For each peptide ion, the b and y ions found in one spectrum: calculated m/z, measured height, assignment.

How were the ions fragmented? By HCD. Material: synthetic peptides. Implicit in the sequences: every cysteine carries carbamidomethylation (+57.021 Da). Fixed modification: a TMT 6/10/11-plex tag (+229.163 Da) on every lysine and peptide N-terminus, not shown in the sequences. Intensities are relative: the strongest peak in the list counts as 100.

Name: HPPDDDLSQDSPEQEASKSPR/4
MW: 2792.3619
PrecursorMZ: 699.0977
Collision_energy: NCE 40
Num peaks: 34
175.119 9 y1
184.118 1 b1++
232.645 3 b2++
272.172 7 y2
338.684 10 b4++
358.734 1 y4++
359.204 5 y3
367.229 100 b1
396.198 19 b5++
402.250 3 y5++
437.769 10 y6++
453.711 79 b6++
464.282 6 b2
502.290 4 y7++
510.253 4 b7++
553.769 2 b8++
566.320 14 y8++
630.841 7 y9++
676.362 4 b4
679.367 34 y10++
716.462 1 y4
722.883 33 y11++
780.397 13 y12++
791.389 4 b5
803.494 3 y5
844.426 3 y13++
874.531 6 y6
887.942 10 y14++
906.415 19 b6
1003.573 4 y7
1019.500 2 b7
1131.632 4 y8
1260.675 2 y9
1357.727 4 y10

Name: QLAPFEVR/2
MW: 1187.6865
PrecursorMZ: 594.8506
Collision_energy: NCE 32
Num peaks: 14
175.119 35 y1
274.187 100 y2
358.229 31 b1
403.230 1 y3
416.240 1 y7++
471.313 23 b2
542.350 58 b3
639.403 2 b4
647.351 16 y5
718.388 13 y6
786.471 10 b5
831.472 20 y7
915.514 47 b6
1014.582 8 b7

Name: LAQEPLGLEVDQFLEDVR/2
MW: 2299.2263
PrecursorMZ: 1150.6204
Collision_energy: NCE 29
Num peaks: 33
175.119 13 y1
274.187 100 y2
343.254 30 b1
389.214 10 y3
414.291 25 b2
518.257 4 y4
542.350 28 b3
631.341 4 y5
671.393 88 b4
768.445 4 b5
778.409 4 y6
815.428 4 y14++
881.529 18 b6
906.468 52 y7
938.551 8 b7
1021.495 8 y8
1051.635 13 b8
1120.563 12 y9
1180.677 15 b9
1249.606 9 y10
1279.746 9 b10
1362.690 5 y11
1394.773 40 b11
1419.711 15 y12
1522.831 6 b12
1532.796 4 y13
1629.848 70 y14
1669.900 5 b13
1758.891 13 y15
1782.984 3 b14
1886.949 7 y16
1912.026 5 b15
1957.987 16 y17

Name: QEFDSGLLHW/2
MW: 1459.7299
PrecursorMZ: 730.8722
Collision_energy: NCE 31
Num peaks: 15
205.097 3 y1
342.156 45 y2
358.229 3 b1
455.240 4 y3
487.271 6 b2
628.827 19 b9++
634.340 4 b3
712.378 7 y6
749.367 23 b4
836.399 6 b5
893.420 40 b6
974.473 1 y8
1006.504 86 b7
1103.516 2 y9
1119.588 100 b8

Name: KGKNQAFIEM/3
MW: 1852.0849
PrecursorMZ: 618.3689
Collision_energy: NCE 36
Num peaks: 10
150.058 34 y1
279.101 10 y2
294.218 7 b1++
501.357 7 b3++
558.379 10 b4++
622.408 34 b5++
657.927 79 b6++
731.461 100 b7++
788.003 24 b8++
852.524 10 b9++

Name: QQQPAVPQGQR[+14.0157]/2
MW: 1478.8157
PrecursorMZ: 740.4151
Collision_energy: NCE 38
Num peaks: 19
189.135 48 y1
300.167 13 y5++
317.193 3 y2
358.229 90 b1
374.215 7 y3
486.287 70 b2
502.273 3 y4
599.326 63 y5
614.346 100 b3
698.394 8 y6
711.399 5 b4
769.432 8 y7
782.436 51 b5
866.484 84 y8
881.504 67 b6
994.543 15 y9
1122.601 19 y10
1163.637 2 b9
1291.696 3 b10

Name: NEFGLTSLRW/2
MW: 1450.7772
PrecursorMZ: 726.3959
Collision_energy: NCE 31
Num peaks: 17
205.097 16 y1
344.213 20 b1
361.198 7 y2
473.256 58 b2
561.314 7 y4
620.324 27 b3
624.351 100 b9++
662.362 11 y5
677.346 35 b4
775.446 11 y6
790.430 50 b5
832.468 29 y7
891.477 37 b6
978.509 44 b7
979.536 67 y8
1091.593 27 b8
1108.579 49 y9

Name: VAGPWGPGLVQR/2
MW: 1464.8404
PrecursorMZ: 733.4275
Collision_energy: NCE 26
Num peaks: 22
175.119 36 y1
303.178 8 y2
329.239 100 b1
400.276 67 b2
402.246 6 y3
457.297 45 b3
505.283 4 y9++
515.330 2 y4
554.350 2 b4
569.312 2 y11++
669.404 20 y6
726.426 21 y7
740.429 20 b5
797.451 26 b6
912.505 3 y8
951.525 7 b8
1009.558 25 y9
1064.609 11 b9
1066.579 38 y10
1137.616 64 y11
1163.677 12 b10
1291.736 13 b11

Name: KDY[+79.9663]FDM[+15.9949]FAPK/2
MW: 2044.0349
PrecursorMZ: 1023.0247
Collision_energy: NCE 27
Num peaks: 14
376.276 6 y1
473.328 100 y2
544.366 16 y3
587.428 11 b1
691.434 5 y4
702.455 15 b2
786.864 6 b8++
838.469 25 y5
945.485 11 b3
1207.580 31 b5
1343.594 6 y8
1458.621 4 y9
1501.684 6 b7
1572.721 22 b8

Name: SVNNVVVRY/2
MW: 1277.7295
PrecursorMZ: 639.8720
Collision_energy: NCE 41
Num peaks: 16
182.081 7 y1
317.202 20 b1
338.182 7 y2
416.271 11 b2
437.251 2 y3
530.314 26 b3
536.319 3 y4
549.335 6 b8++
635.388 6 y5
644.357 100 b4
743.425 53 b5
749.430 4 y6
842.493 23 b6
863.473 11 y7
941.562 10 b7
962.542 11 y8

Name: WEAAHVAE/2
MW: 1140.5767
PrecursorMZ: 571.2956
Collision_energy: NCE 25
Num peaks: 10
148.060 1 y1
219.098 2 y2
318.166 3 y3
412.716 100 b5++
455.225 3 y4
462.250 62 b6++
497.769 40 b7++
616.329 2 b3
687.366 14 b4
824.425 7 b5